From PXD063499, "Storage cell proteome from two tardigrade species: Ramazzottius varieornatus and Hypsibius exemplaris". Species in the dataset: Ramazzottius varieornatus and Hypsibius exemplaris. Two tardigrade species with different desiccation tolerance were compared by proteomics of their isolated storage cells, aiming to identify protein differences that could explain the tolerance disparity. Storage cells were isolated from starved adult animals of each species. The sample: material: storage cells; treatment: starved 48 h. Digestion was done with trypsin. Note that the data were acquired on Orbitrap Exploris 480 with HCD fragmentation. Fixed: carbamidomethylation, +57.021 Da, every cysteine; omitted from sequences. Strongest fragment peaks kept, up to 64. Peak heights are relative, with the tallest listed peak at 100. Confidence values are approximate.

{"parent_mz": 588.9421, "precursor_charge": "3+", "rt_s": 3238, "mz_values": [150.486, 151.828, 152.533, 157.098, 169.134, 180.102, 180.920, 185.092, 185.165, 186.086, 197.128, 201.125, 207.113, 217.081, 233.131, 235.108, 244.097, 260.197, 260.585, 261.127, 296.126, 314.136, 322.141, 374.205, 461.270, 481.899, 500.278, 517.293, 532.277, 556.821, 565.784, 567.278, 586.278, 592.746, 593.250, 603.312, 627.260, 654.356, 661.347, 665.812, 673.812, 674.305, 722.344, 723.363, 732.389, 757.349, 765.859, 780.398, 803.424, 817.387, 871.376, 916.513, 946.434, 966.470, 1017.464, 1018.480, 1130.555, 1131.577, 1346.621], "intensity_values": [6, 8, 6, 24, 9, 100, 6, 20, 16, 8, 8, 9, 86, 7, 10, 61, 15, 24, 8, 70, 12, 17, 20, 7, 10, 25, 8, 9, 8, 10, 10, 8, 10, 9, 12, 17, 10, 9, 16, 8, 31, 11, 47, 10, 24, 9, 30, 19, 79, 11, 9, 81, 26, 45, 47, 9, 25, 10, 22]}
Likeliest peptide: YASPSELAEM[+31.9898]HQEIK - 90%
PTMs: dioxidation on M10 | Elemental formula: C75H117N19O28S | Calculated mass: 1763.8036 Da | Matched intensity: 41% | Bond coverage: 10 of 14 | Organism: Ramazzottius varieornatus
Fragment assignments: 260.197 [y2], 517.293 [y4], 654.356 [y5], 817.387 [y6], 946.434 [y7], 1017.464 [y8], 1130.555 [y9], 565.784 [y9²⁺], 1346.621 [y11], 673.812 [y11²⁺], 722.344 [y12²⁺], 481.899 [y12³⁺], 765.859 [y13²⁺], 235.108 [b2], 322.141 [b3], 500.278 [y4-NH3], 757.349 [y13-NH3²⁺], 207.113 [a2], 296.126 [internal PSE-H2O], 314.136 [internal PSE]